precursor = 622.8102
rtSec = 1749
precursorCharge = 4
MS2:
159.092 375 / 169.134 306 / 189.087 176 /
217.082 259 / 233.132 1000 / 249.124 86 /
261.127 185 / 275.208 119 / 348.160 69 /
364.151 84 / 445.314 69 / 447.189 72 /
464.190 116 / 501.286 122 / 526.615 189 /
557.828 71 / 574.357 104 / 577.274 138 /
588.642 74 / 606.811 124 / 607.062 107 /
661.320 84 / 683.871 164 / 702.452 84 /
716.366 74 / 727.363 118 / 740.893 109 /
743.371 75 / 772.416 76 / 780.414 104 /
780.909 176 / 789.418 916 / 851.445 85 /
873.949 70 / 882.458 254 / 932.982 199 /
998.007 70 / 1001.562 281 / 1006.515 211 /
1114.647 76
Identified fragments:
| m/z | ion |
|---|---|
| 233.132 | a2 |
| 789.418 | y14 2+ |
| 159.092 | imm. W |
| 1001.562 | y9 |
| 217.082 | internal SE |
| 882.458 | y15 2+ |
| 1006.515 | y17 2+ |
| 932.982 | y16 2+ |
| 526.615 | y14 3+ |
| 261.127 | b2 |
| 780.909 | y14-NH3 2+ |
| 189.087 | internal SE-CO |
| 683.871 | y12 2+ |
| 577.274 | internal PNHDL |
| 606.811 | precursor-CH4SO 4+ |
| 501.286 | y9 2+ |
| 275.208 | y2 |
| 464.190 | internal PNHD |
| 740.893 | y13 2+ |
| 607.062 | precursor-CH4SO 4+ isotope |
| 574.357 | y5 |
| 780.414 | y14-H2O 2+ |
| 249.124 | internal FT |
| 364.151 | internal SEF |
| 661.320 | b6-CH4SO |
| 702.452 | y6 |
| 1114.647 | y10 |
| 743.371 | y19 3+ |
| 588.642 | y15 3+ |
| 557.828 | y10 2+ |
| 873.949 | y15-NH3 2+ |
| 998.007 | y17-NH3 2+ |
| 445.314 | y4 |
| 348.160 | b3 |
Suggested sequence: M[+15.9949]ISEFTWPNHDLPSDKEAVKK - very high, 99%
Formula: C111H170N28O35S
Calculated mass: 2487.2104 Da
Error: +0.5 ppm
Explained intensity: 90%
Bonds covered: 14 of 20
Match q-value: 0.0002
Taxon: Homo sapiens
Precursor neutral mass: 2487.212 Da
Order not fixed by the main ion series: M1-I2, H10-D11, P13-D15, A18-V19

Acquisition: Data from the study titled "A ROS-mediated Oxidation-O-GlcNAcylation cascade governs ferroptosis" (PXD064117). The origin of the sample is Homo sapiens. Sample details: material: gel band of OGT protein; extract: SDS-PAGE in-gel trypsin digest. Digested with trypsin. Fragmentation was carried out by HCD, with Orbitrap Fusion Lumos as the instrument.